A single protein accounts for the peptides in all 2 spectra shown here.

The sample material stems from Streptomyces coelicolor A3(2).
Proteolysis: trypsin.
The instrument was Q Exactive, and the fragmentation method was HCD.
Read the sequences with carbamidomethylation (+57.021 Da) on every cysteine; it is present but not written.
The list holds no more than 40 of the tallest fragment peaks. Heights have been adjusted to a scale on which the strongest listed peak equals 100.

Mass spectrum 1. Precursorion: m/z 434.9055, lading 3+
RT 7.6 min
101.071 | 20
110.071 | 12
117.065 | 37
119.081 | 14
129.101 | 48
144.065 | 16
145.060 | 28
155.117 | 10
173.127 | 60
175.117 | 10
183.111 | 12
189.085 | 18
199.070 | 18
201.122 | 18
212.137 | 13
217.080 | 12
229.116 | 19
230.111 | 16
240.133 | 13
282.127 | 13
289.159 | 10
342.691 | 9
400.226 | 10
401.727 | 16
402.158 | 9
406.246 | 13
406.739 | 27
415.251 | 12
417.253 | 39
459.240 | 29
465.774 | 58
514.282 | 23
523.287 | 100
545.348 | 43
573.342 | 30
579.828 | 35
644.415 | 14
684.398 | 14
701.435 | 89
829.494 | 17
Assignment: GSLDTQGVKNRK, 0.99
Marked peaks: 101.071: Q immonium, 117.065: a2+, 129.101: y1-H2O+, 145.060: b2+, 173.127: internal-SL-CO, 183.111: internal-SL-H2O, 189.085: internal-DT-CO, 199.070: internal-DT-H2O, 201.122: internal-SL, 217.080: internal-DT, 229.116: internal-LD, 230.111: internal-TQ, 240.133: b3-H2O+, 400.226: y3-NH3+, 402.158: internal-DTQG, 406.739: y7-NH3++, 415.251: y7++, 417.253: y3+, 465.774: y8++, 514.282: y9-H2O++, 523.287: y9++, 545.348: y4+, 579.828: y10++, 644.415: y5+, 701.435: y6+, 829.494: y7+

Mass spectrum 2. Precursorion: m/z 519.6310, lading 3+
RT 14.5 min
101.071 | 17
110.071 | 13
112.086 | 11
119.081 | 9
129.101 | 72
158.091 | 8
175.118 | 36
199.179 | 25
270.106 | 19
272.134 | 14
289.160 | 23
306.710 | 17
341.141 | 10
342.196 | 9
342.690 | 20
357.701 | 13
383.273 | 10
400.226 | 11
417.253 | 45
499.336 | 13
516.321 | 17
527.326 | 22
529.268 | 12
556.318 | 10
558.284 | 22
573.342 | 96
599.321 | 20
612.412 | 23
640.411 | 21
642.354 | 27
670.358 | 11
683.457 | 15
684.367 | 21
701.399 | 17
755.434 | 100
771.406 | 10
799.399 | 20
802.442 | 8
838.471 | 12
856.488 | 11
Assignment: IIRGSLDTQGVKNR, 0.99
Marked peaks: 101.071: Q immonium, 112.086: R-NH3 immonium, 158.091: y1-NH3+, 175.118: y1+, 199.179: a2+, 272.134: y2-NH3+, 289.160: y2+, 342.690: y6-NH3++, 383.273: b3+, 400.226: y3-NH3+, 417.253: y3+, 516.321: y4+, 527.326: b5+, 556.318: y5-NH3+, 573.342: y5+, 612.412: a6+, 640.411: b6+, 684.367: y6-NH3+, 701.399: y6+, 755.434: b7+, 802.442: y7+, 838.471: b8-H2O+, 856.488: b8+

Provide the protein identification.
Small ribosomal subunit protein uS12 (rpsL, P0A4A3).

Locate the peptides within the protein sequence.
IIRGSLDTQGVKNR (97-110), GSLDTQGVKNRK (100-111).

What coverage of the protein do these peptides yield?
12% (15 of 123 residues).